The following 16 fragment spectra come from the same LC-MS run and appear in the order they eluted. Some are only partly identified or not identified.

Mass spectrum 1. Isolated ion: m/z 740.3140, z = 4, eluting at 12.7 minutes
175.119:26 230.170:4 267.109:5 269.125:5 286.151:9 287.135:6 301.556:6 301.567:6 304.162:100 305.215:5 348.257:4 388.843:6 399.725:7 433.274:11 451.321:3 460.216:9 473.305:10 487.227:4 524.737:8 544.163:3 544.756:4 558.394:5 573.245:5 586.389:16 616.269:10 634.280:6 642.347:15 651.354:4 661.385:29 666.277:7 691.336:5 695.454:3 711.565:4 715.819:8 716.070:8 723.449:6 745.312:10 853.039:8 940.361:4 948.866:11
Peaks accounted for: y1 +R at 175.119, y2 +E at 304.162, y5 +SQD at 634.280, y7++ +ER at 460.216, y8++ +E at 524.737, b1 +(+304.21)-Q at 433.274, b3 +LD at 661.385, b4++ +H at 399.725, y2-H2O at 286.151, y2-NH3 at 287.135, y5-H2O at 616.269, y9-H2O++ at 573.245, precursor-H3PO4++++ at 715.819, int HE at 267.109, int RSQD at 487.227, intact tag at 305.215, precursor-H3PO4++++ isotope at 716.070
Leading candidate: (+304.21)-QLDHES(+79.97)DDADREDEERSQDER (prob. 75%); or (+304.21)-QLDHESDDADREDEERS(+79.97)QDER (prob. 10%)
These differ only in where the modification sits.
Precursor neutral mass: 2957.227 Da

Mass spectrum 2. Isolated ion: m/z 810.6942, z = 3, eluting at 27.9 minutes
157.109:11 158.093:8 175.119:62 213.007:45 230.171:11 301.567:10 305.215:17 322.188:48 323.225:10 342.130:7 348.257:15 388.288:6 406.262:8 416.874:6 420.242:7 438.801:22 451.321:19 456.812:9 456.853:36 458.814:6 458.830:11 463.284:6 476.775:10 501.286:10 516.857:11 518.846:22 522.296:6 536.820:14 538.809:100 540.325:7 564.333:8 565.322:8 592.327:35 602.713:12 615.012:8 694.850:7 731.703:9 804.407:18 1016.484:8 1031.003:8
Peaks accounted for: y1 +R at 175.119, b1 +(+304.21)-T at 406.262, b2 +G at 463.284, b3 +E at 592.327, b5 +PD at 804.407, y1-H2O at 157.109, y1-NH3 at 158.093, a3 at 564.333, int EPD at 342.130, intact tag at 305.215
Leading candidate: (+304.21)-TGEPDEEEGTFRS(+79.97)S(+79.97)IRR (prob. 45%); or (+304.21)-TGEPDEEEGT(+79.97)FRSS(+79.97)IRR (prob. 20%); or (+304.21)-TGEPDEEEGT(+79.97)FRS(+79.97)SIRR (prob. 20%)
These differ only in where the modification sits.
Precursor neutral mass: 2429.061 Da

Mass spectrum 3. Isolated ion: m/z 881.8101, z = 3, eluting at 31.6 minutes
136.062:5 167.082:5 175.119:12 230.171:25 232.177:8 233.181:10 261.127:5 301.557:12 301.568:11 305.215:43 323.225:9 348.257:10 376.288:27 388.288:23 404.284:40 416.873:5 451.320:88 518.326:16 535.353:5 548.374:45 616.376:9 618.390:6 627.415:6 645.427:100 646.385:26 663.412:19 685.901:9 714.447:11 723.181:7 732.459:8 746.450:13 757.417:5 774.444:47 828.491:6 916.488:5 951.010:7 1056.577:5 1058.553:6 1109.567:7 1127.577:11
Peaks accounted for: y1 +K(+304.21) at 451.320, y2 +P at 548.374, y3 +P at 645.427, b1 +(+304.21)-V at 404.284, b2 +N at 518.326, b3 +Q at 646.385, b4 +Q at 774.444, b7 +PNA at 1056.577, y3-H2O at 627.415, y4-H3PO4 at 714.447, y5-H3PO4 at 828.491, b4-NH3 at 757.417, b12-H3PO4++ at 951.010, a1 at 376.288, a3 at 618.390, a4 at 746.450, intact tag at 305.215
Leading candidate: (+304.21)-VNQQPNANDK(+304.21)NS(+79.97)PPK(+304.21) (prob. 99%)
Error: +3.2 ppm
Precursor neutral mass: 2642.408 Da
Residues whose order the peaks leave open: P5-A7, N8-S12

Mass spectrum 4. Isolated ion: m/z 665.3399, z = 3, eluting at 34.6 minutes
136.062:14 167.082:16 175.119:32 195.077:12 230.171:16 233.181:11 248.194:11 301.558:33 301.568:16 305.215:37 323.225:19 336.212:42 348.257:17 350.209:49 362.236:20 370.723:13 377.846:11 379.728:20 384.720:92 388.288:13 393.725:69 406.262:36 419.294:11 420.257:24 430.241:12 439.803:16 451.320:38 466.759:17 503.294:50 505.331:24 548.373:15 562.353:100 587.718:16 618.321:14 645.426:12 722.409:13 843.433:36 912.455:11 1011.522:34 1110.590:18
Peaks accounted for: y1 +R at 175.119, y4 +TVQ at 503.294, y5 +D at 618.321, y7 +PQ at 843.433, b1 +(+304.21)-T at 406.262, b2 +V at 505.331, b3 +G at 562.353, b4++ +H at 350.209, b5++ +S at 393.725, y8-H3PO4 at 912.455, y9-H3PO4 at 1011.522, y10-H3PO4 at 1110.590, b5-H2O++ at 384.720, intact tag at 305.215
Leading candidate: (+304.21)-TVGHSVVS(+79.97)PQDTVQR (prob. 99%)
Error: +1.2 ppm
Precursor neutral mass: 1992.998 Da
Residues whose order the peaks leave open: V6-S8, P9-Q10, T12-Q14

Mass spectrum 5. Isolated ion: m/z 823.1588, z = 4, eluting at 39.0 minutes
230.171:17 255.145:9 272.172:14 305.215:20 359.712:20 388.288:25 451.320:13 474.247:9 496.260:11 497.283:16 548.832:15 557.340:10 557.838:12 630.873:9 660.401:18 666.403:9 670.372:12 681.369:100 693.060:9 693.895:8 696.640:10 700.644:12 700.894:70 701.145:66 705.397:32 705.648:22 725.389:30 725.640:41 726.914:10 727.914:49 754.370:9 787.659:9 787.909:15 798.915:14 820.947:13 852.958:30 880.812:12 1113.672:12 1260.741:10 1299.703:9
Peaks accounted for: y2 +PR at 272.172, y4 +PQ at 497.283, y6 +PS at 681.369, y7 +K(+304.21) at 1113.672, y7++ at 557.340, y8 +F at 1260.741, y8++ at 630.873, y10++ +GH at 727.914, y12++ +AD at 820.947, y2-NH3 at 255.145, y7-NH3++ at 548.832, b4-H3PO4++ at 359.712, b7-H3PO4++ at 496.260, intact tag at 305.215, y7++ isotope at 557.838
Leading candidate: (+304.21)-RSTS(+79.97)SGETSSGLDADGHFK(+304.21)PSPQPR (prob. 45%); or (+304.21)-RS(+79.97)TSSGETSSGLDADGHFK(+304.21)PSPQPR (prob. 25%); or (+304.21)-RST(+79.97)SSGETSSGLDADGHFK(+304.21)PSPQPR (prob. 15%)
These differ only in where the modification sits.
Precursor neutral mass: 3288.606 Da

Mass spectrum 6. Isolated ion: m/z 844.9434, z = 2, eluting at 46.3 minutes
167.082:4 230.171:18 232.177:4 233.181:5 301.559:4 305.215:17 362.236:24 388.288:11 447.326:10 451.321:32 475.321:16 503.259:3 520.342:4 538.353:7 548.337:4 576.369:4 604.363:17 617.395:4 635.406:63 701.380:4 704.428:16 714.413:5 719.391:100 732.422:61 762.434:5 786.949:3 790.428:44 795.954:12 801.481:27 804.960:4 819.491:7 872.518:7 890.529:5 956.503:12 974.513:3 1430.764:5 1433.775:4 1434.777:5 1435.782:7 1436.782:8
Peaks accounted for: y1 +K(+304.21) at 451.321, y2 +S at 538.353, y3 +P at 635.406, b1 +(+304.21)-G at 362.236, b2 +L at 475.321, b3 +E at 604.363, b4 +D at 719.391, b5 +A at 790.428, y2-H2O at 520.342, y3-H2O at 617.395, y4-H3PO4 at 704.428, y5-H3PO4 at 801.481, y6-H3PO4 at 872.518, b4-H2O at 701.380, b7-H3PO4 at 956.503, a2 at 447.326, a3 at 576.369, a5 at 762.434, precursor-H3PO4++ at 795.954, intact tag at 305.215
Leading candidate: (+304.21)-GLEDAPS(+79.97)PSK(+304.21) (prob. 99%)
Error: +2.6 ppm
Precursor neutral mass: 1687.872 Da
Residues whose order the peaks leave open: P6-S7

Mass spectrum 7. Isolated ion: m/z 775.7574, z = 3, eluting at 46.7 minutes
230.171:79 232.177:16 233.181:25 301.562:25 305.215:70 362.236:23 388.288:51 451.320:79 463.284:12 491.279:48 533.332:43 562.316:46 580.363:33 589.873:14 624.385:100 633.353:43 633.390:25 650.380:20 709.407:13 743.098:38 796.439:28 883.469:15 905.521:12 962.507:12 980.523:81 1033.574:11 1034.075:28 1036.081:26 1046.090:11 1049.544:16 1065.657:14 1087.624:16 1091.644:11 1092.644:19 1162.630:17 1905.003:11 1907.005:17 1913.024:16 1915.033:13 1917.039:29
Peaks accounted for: y1 +K(+304.21) at 451.320, y2 +E at 580.363, y3 +E at 709.407, y4 +S at 796.439, y5 +S at 883.469, y6 +P at 980.523, b1 +(+304.21)-G at 362.236, b2 +E at 491.279, b3 +A at 562.316, b4 +A at 633.353, b5 +K(+304.21) at 1065.657, b5++ at 533.332, b6++ +L at 589.873, y6-H2O at 962.507, y7-H3PO4 at 1049.544, y8-H3PO4 at 1162.630, b7-H3PO4++ at 624.385, a2 at 463.284, precursor-H3PO4+++ at 743.098, intact tag at 305.215
Leading candidate: (+304.21)-GEAAK(+304.21)LS(+79.97)PSSEEK(+304.21) (prob. 99%)
Error: +2.5 ppm
Precursor neutral mass: 2324.250 Da
Residues whose order the peaks leave open: none

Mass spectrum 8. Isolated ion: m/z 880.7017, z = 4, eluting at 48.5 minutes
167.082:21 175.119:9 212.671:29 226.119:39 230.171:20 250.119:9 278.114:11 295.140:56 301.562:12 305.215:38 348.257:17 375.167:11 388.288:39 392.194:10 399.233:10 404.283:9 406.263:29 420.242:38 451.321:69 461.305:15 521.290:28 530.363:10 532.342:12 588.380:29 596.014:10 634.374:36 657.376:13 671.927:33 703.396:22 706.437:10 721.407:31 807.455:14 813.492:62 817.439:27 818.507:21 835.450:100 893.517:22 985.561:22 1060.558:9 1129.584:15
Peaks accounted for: y1 +K(+304.21) at 451.321, y2 +H at 588.380, y4 +PQ at 813.492, y6++ +PK(+304.21) at 671.927, b1 +(+304.21)-D at 420.242, b2 +T at 521.290, b3 +L at 634.374, b4 +S at 721.407, b5 +N at 835.450, b7 +PQ at 1060.558, y7-H3PO4++ at 706.437, y10-H3PO4++ at 893.517, y12-H3PO4++ at 985.561, b4-H2O at 703.396, b5-H2O at 817.439, b8-H3PO4 at 1129.584, a5 at 807.455, int PQ at 226.119, int YN-CO at 250.119, int YN at 278.114, int PYN at 375.167, int PK(+304.21) at 530.363, intact tag at 305.215
Leading candidate: (+304.21)-DTLSNPQS(+79.97)PQPSPYNS(+79.97)PK(+304.21)PQHK(+304.21) (prob. 80%); or (+304.21)-DTLSNPQSPQPS(+79.97)PYNS(+79.97)PK(+304.21)PQHK(+304.21) (prob. 10%)
These differ only in where the modification sits.
Precursor neutral mass: 3518.778 Da

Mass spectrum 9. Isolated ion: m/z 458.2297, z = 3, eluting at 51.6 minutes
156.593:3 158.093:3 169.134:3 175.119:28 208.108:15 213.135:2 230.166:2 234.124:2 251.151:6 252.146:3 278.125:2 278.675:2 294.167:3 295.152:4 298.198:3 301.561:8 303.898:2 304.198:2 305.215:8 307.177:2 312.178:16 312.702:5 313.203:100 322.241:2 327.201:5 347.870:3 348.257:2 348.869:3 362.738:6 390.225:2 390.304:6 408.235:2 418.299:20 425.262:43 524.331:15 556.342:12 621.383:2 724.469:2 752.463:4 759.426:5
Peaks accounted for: y1 +R at 175.119, y2 +H at 312.178, y2++ at 156.593, y3 +L at 425.262, y3++ at 213.135, y4 +V at 524.331, y5 +P at 621.383, b1 +(+304.21)-L at 418.299, y1-NH3 at 158.093, y2-H2O at 294.167, y2-NH3 at 295.152, y3-NH3 at 408.235, a1 at 390.304, int LH at 251.151, intact tag at 305.215
Leading candidate: (+304.21)-LS(+79.97)S(+79.97)PVLHR (prob. 99%)
Error: +2.6 ppm
Precursor neutral mass: 1371.667 Da
Residues whose order the peaks leave open: none

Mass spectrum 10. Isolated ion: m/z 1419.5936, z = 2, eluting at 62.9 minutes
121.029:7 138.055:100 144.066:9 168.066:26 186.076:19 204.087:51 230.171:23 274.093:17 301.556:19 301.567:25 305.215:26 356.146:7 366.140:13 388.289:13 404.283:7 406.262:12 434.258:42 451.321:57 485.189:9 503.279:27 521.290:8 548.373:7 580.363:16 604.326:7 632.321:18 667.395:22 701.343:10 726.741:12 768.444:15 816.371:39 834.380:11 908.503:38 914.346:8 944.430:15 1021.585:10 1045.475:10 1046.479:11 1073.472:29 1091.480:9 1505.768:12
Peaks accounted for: y1 +K(+304.21) at 451.321, y2 +E at 580.363, y3 +S at 667.395, b1 +(+304.21)-E at 434.258, b2 +S at 521.290, y11-H2O++ at 816.371, b2-H2O at 503.279, b3-H2O at 632.321, b5-H3PO4 at 834.380, b5-H2O at 914.346, b7-H3PO4 at 1091.480, a1 at 406.262, int EPE at 356.146, int EPEE at 485.189, intact tag at 305.215
Leading candidate: (+304.21)-ESES(+79.97)DQEPEEEIGM(+15.99)T(+79.97)SEK(+304.21) (prob. 70%); or (+304.21)-ES(+79.97)ESDQEPEEEIGM(+15.99)T(+79.97)SEK(+304.21) (prob. 15%)
These differ only in where the modification sits.
Precursor neutral mass: 2837.173 Da

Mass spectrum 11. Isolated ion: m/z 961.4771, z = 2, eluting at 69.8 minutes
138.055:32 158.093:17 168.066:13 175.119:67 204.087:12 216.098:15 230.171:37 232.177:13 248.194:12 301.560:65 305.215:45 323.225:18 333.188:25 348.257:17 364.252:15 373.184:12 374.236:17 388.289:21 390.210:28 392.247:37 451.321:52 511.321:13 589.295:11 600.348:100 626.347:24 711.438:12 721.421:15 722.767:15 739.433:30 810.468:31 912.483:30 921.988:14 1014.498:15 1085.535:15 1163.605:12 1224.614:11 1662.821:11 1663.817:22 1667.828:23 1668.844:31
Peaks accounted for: y1 +R at 175.119, y3 +SQ at 390.210, y5 +PI at 600.348, b1 +(+304.21)-S at 392.247, b3 +FS at 626.347, b4 +L at 739.433, b5 +A at 810.468, y1-NH3 at 158.093, y3-NH3 at 373.184, y10-H3PO4 at 1014.498, y11-H3PO4 at 1085.535, b4-H2O at 721.421, b10-H3PO4 at 1224.614, a1 at 364.252, a2 at 511.321, a4 at 711.438, precursor-H3PO4++ at 912.483, int SQ at 216.098, intact tag at 305.215
Leading candidate: (+304.21)-SFSLASSGNS(+79.97)PISQR (prob. 75%); or (+304.21)-SFSLASS(+79.97)GNSPISQR (prob. 15%); or (+304.21)-SFSLAS(+79.97)SGNSPISQR (prob. 10%)
These differ only in where the modification sits.
Precursor neutral mass: 1920.940 Da

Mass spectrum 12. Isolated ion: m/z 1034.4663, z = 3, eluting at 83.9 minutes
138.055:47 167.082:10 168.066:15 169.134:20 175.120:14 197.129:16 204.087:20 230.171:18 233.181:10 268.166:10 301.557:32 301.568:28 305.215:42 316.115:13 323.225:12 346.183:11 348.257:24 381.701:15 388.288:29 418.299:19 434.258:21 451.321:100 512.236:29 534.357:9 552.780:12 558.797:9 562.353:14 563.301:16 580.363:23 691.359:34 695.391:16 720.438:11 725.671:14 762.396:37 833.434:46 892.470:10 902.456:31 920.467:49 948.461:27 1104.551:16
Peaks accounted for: y1 +K(+304.21) at 451.321, y2 +E at 580.363, y3 +D at 695.391, b1 +(+304.21)-E at 434.258, b2 +E at 563.301, b3 +Q at 691.359, b4 +A at 762.396, b5 +A at 833.434, b6 +S at 920.467, y2-H2O at 562.353, b6-H2O at 902.456, a6 at 892.470, int PV-CO at 169.134, int PV at 197.129, int PVA at 268.166, int AED at 316.115, int PVAED at 512.236, intact tag at 305.215
Leading candidate: (+304.21)-EEQAASPVAEDVGDVGVS(+79.97)S(+79.97)DDEK(+304.21) (prob. 90%)
Error: +3.6 ppm
Precursor neutral mass: 3100.377 Da
Residues whose order the peaks leave open: P7-D20

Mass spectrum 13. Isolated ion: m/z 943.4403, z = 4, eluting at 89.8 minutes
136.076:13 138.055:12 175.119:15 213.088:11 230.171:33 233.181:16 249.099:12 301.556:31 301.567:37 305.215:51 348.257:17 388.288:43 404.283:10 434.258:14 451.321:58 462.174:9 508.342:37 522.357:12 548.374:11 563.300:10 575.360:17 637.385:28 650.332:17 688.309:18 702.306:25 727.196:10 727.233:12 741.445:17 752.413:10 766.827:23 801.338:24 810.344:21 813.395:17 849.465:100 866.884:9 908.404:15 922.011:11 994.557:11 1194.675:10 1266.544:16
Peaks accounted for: y1 +K(+304.21) at 451.321, y2 +G at 508.342, y3 +E at 637.385, y4 +D at 752.413, y5 +P at 849.465, y8++ +SLK(+304.21) at 741.445, y11++ +TME at 922.011, b1 +(+304.21)-E at 434.258, b2 +E at 563.300, b3 +S at 650.332, b4 +Y at 813.395, imm Y at 136.076, intact tag at 305.215
Leading candidate: (+304.21)-EESYES(+79.97)S(+79.97)GEHESLTMESLK(+304.21)PDEGK(+304.21) (prob. 30%); or (+304.21)-EESYES(+79.97)SGEHES(+79.97)LTMESLK(+304.21)PDEGK(+304.21) (prob. 30%); or (+304.21)-EESYESS(+79.97)GEHES(+79.97)LTMESLK(+304.21)PDEGK(+304.21) (prob. 20%)
These differ only in where the modification sits.
Precursor neutral mass: 3769.732 Da

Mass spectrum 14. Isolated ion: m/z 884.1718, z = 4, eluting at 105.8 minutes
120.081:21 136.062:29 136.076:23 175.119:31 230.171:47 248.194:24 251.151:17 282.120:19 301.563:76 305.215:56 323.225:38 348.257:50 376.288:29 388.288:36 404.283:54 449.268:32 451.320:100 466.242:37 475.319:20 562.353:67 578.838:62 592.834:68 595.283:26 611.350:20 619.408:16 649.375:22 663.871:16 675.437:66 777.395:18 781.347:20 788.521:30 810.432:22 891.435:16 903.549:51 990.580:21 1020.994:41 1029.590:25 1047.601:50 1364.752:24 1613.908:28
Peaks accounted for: y1 +R at 175.119, y4 +GSF at 466.242, y5 +E at 595.283, y7 +GE at 781.347, y9++ +LK(+304.21) at 663.871, b2 +(+304.21)-GS at 449.268, b3 +I at 562.353, b4 +I at 675.437, b5 +L at 788.521, b6 +D at 903.549, b7 +S at 990.580, b8 +G at 1047.601, b9++ +H at 592.834, b10++ +L at 649.375, b8-H2O at 1029.590, int HL at 251.151, int SGH at 282.120, imm F at 120.081, intact tag at 305.215
Leading candidate: (+304.21)-GSIILDSGHLSTAS(+79.97)S(+79.97)SDDLK(+304.21)GEEGSFR (prob. 15%); or (+304.21)-GSIILDSGHLSTASS(+79.97)S(+79.97)DDLK(+304.21)GEEGSFR (prob. 15%); or (+304.21)-GSIILDSGHLSTAS(+79.97)SS(+79.97)DDLK(+304.21)GEEGSFR (prob. 15%); or (+304.21)-GSIILDSGHLST(+79.97)ASSS(+79.97)DDLK(+304.21)GEEGSFR (prob. 10%)
These differ only in where the modification sits.
Precursor neutral mass: 3532.658 Da

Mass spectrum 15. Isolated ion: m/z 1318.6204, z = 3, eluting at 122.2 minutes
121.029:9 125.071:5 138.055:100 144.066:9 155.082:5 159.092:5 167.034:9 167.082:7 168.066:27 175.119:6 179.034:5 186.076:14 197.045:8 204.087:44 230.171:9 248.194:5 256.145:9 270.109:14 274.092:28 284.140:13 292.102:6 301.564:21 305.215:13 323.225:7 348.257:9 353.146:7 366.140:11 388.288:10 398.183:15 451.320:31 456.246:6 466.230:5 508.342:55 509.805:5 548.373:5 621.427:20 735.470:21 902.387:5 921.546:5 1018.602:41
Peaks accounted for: y1 +K(+304.21) at 451.320, y2 +G at 508.342, y3 +L at 621.427, y4 +N at 735.470, y5 +W at 921.546, y6 +P at 1018.602, y6++ at 509.805, b8 at 902.387, int PGD at 270.109, int PWN at 398.183, imm W at 159.092, intact tag at 305.215
Leading candidate: (+42.01)-SGEDSEVRPVAVAEGSSNGSSGSPS(+79.97)PGDTLPWNLGK(+304.21) (prob. 20%); or (+42.01)-SGEDSEVRPVAVAEGSSNGSSGS(+79.97)PSPGDTLPWNLGK(+304.21) (prob. 20%)
These differ only in where the modification sits.
Precursor neutral mass: 3952.839 Da

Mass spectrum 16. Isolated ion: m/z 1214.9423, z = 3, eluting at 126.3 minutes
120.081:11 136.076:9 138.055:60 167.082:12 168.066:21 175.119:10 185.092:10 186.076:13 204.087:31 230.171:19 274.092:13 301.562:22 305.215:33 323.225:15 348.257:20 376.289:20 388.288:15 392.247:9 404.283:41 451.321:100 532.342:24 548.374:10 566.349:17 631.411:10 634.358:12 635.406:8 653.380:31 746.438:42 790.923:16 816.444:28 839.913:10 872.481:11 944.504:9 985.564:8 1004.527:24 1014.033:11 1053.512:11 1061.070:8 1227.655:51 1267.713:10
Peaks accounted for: y1 +K(+304.21) at 451.321, y2 +D at 566.349, y3 +S at 653.380, y4 +Y at 816.444, y5 +Q at 944.504, y8 +PSV at 1227.655, b1 +(+304.21)-V at 404.283, b2 +Q at 532.342, b3 +V at 631.411, b4 +D at 746.438, b6-H3PO4 at 872.481, b7-H3PO4 at 985.564, b13-H3PO4++ at 839.913, b17-H3PO4++ at 1053.512, a1 at 376.289, int PS-H2O at 167.082, int PS at 185.092, imm Y at 136.076, intact tag at 305.215
Leading candidate: (+304.21)-VQVDGS(+79.97)IGRS(+79.97)PTDEIANLVPSVQYSDK(+304.21) (prob. 70%); or (+304.21)-VQVDGSIGRS(+79.97)PT(+79.97)DEIANLVPSVQYSDK(+304.21) (prob. 15%); or (+304.21)-VQVDGS(+79.97)IGRSPT(+79.97)DEIANLVPSVQYSDK(+304.21) (prob. 10%)
These differ only in where the modification sits.
Precursor neutral mass: 3641.805 Da

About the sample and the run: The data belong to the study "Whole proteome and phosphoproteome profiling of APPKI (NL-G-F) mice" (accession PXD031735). Organism: Mus musculus. Sample conditions: material: brain. Peptides were generated by digestion with trypsin. Spectra were acquired by HCD fragmentation; the instrument was Q Exactive HF.